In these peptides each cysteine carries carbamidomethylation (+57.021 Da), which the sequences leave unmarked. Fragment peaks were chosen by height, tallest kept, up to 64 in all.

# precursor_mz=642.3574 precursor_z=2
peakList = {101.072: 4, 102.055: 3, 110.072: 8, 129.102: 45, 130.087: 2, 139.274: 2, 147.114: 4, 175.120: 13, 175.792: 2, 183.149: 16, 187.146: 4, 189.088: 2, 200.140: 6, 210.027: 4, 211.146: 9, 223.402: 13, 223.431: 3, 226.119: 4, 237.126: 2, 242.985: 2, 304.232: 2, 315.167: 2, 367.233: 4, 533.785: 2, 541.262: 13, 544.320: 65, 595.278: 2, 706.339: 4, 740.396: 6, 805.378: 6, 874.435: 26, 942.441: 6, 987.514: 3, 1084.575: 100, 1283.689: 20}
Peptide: AKPLSQDPGSKR (fairly high, 90%)
Elemental formula: C54H94N18O18; Theoretical neutral mass: 1282.6993 Da; Bonds covered: 5 of 11; Species: Saccharomyces cerevisiae; Measured neutral mass: 1282.700 Da; Order taken from the database: A1-K2, S5-D7, P8-K11
Peaks accounted for:
  101.072 imm. Q
  175.120 y1
  183.149 PL-CO internal
  200.140 b2
  211.146 PL internal
  533.785 y10-H2O^2
  541.262 PLSQD internal
  544.320 y5
  740.396 b7
  874.435 y8
  987.514 y9
  1084.575 y10

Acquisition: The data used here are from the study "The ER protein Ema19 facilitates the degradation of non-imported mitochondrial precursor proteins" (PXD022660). The study covers Chlamydomonas reinhardtii and Saccharomyces cerevisiae. Sample details: material: cell lysate; medium: full medium with 2% glucose; extract: GFP-Trap co-immunoprecipitation, on-bead tryptic digest. Cleaved with trypsin. The instrument used was Q Exactive HF. The software merged each recognised isotope cluster into one peak at charge 1.